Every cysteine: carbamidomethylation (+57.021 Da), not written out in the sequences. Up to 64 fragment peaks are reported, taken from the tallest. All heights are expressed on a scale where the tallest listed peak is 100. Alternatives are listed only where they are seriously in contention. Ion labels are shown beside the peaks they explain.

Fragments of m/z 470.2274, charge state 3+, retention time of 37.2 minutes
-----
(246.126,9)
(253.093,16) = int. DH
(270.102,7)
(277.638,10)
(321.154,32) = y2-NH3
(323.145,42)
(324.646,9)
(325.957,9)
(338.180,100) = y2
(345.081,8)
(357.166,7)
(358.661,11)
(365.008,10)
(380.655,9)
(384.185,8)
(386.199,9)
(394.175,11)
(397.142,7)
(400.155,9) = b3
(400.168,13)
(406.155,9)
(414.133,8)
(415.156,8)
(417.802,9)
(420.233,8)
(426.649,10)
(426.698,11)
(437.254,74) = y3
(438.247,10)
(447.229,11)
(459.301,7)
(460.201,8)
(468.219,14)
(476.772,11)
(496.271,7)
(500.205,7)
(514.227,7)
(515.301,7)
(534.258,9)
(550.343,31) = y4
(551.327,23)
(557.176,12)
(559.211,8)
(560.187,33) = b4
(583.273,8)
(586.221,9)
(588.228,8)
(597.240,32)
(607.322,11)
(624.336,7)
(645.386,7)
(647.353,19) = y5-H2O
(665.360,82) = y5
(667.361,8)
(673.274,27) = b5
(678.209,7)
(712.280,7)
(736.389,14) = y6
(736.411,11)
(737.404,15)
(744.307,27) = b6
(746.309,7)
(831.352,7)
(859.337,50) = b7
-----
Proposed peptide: FDHCLADLVYR (secure, 99%)
Calculated mass: 1407.6605 Da; Precursor error: -0.1 ppm; Bond coverage: 7 of 10; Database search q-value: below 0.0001; Source protein: Formyltetrahydrofolate deformylase (purU, A0A0H3CE68); Organism: Caulobacter vibrioides; Order not shown by the fragments: F1-H3, Y10-R11

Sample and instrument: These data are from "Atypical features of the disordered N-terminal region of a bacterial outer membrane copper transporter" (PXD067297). The analysed material came from Caulobacter vibrioides NA1000. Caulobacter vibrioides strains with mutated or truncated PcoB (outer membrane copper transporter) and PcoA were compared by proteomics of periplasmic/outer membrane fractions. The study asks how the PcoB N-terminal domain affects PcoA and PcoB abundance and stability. The sample: strain: NA1000; medium: PYE. Digestion was done with trypsin. The mass spectrometer used for acquisition was timsTOF Pro.